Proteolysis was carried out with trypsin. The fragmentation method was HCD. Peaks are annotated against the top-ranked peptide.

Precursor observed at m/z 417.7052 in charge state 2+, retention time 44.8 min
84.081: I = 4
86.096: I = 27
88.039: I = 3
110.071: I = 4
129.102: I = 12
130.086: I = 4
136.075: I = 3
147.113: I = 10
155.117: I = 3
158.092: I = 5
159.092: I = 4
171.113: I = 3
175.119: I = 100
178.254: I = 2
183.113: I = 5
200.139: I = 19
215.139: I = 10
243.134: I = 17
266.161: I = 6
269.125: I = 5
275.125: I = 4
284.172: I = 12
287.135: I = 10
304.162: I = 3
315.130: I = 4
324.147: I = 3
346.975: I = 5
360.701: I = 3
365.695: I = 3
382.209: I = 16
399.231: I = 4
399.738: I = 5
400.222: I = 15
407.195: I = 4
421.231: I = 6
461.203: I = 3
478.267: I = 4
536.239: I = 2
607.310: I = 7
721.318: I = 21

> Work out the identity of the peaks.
{"147.113": "y_1 +K", "407.195": "y_3 +ME", "536.239": "y_4 +E", "721.318": "y_6 +GQ", "171.113": "b_2 +IG", "129.102": "y_1-H2O", "130.086": "y_1-NH3", "84.081": "imm K-NH3", "86.096": "imm L/I"}

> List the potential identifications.
IGQEMEK (prob. 0.98)